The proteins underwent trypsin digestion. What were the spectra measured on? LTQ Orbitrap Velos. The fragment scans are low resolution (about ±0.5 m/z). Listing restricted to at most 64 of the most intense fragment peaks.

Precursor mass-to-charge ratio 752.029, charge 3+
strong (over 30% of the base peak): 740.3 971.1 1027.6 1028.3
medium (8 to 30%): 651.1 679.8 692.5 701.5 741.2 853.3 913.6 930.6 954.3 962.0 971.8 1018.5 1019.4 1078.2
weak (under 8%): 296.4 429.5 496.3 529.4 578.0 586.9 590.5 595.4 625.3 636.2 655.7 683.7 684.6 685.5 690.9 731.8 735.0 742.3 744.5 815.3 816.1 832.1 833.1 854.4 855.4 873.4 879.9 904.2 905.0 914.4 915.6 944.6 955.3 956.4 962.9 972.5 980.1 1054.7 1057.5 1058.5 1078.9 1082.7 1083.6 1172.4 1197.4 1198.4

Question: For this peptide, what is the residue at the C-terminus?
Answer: K, that is, lysine.

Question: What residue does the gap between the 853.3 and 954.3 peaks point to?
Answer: The residue matching the gap of 101.0 is threonine (T), residue mass 101.0.

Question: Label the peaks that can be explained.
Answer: 496.3: y4+, 625.3: y5+ +E, 740.3: y6+ +D, 853.3: y7+ +L, 954.3: y8+ +T, 1197.4: y10+ +DQ, 655.7: y11++ +I, 832.1: y14++ +RPV, 913.6: y15++ +Y, 971.1: y16++ +D, 1027.6: y17++ +I, 1078.2: y18++ +T, 944.6: b8+, 1057.5: b9+ +I, 529.4: b9++, 586.9: b10++ +D, 651.1: b11++ +Q, 701.5: b12++ +T, 879.9: b15++ +LDE, 980.1: b17++ +AE, 1054.7: b18++ +C(mmts), 962.0: y16-H2O++, 1018.5: y17-H2O++, 692.5: b12-H2O++, 741.2: y6+ iso1, 854.4: y7+ iso1, 955.3: y8+ iso1, 1058.5: b9+ iso1

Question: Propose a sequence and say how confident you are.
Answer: {"VTIDYRPVIDQTLDEAEC(mmts)K": "almost certain"}

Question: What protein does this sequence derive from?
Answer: Succinate dehydrogenase [ubiquinone] flavoprotein subunit, mitochondrial (BEMITA_LOCUS4315, A0A9P0A647), residues 683 to 701 (other genes whose proteins hold it: 1).

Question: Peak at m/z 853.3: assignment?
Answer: At m/z 853.3 the ion is y7+, which denotes the last 7 residues (LDEAECK), charge 1+.

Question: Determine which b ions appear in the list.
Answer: b8, b9, b10, b11, b12, b15, b17 and b18.